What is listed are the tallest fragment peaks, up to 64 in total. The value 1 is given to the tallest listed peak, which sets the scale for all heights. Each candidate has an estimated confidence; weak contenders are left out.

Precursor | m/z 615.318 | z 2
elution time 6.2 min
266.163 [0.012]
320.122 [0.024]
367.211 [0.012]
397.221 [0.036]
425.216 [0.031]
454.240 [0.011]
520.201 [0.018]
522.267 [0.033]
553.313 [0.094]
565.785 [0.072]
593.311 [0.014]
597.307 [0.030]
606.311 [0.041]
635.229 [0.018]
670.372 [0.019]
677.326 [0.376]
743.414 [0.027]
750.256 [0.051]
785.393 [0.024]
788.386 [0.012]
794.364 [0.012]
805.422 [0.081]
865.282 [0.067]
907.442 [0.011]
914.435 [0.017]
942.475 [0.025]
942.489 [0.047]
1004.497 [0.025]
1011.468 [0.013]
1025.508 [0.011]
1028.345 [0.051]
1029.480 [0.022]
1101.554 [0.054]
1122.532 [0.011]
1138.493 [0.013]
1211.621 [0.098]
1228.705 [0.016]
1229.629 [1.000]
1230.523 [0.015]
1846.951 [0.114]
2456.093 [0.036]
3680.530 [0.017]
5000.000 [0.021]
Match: VSTHKPEFER
Match probability: 99%
PTMs: none
Cleavages seen: 5 of 9
Neutral mass: 1228.621 Da
Order taken from the database: P6-R10
Assignments:
266.163 [0.012] [none]
320.122 [0.024] [none]
367.211 [0.012] [internal THK]
397.221 [0.036] [a4]
425.216 [0.031] [b4]
454.240 [0.011] [internal STHK]
520.201 [0.018] [none]
522.267 [0.033] [y8++]
553.313 [0.094] [b5]
565.785 [0.072] [y9++]
593.311 [0.014] [none]
597.307 [0.030] [none]
606.311 [0.041] [prec-H2O++]
635.229 [0.018] [none]
670.372 [0.019] [none]
677.326 [0.376] [y5]
743.414 [0.027] [none]
750.256 [0.051] [none]
785.393 [0.024] [none]
788.386 [0.012] [none]
794.364 [0.012] [none]
805.422 [0.081] [y6]
865.282 [0.067] [none]
907.442 [0.011] [none]
914.435 [0.017] [none]
942.475 [0.025] [y7]
942.489 [0.047] [none]
1004.497 [0.025] [none]
1011.468 [0.013] [none]
1025.508 [0.011] [none]
1028.345 [0.051] [none]
1029.480 [0.022] [none]
1101.554 [0.054] [none]
1122.532 [0.011] [none]
1138.493 [0.013] [none]
1211.621 [0.098] [none]
1228.705 [0.016] [none]
1229.629 [1.000] [prec]
1230.523 [0.015] [none]
1846.951 [0.114] [none]
2456.093 [0.036] [none]
3680.530 [0.017] [none]
5000.000 [0.021] [none]

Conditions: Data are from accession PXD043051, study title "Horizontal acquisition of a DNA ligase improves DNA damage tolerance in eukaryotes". The analysed material came from Adineta vaga. The sample: material: whole animal soluble protein extract. Proteolysis was carried out with trypsin. What were the spectra measured on? timsTOF Pro.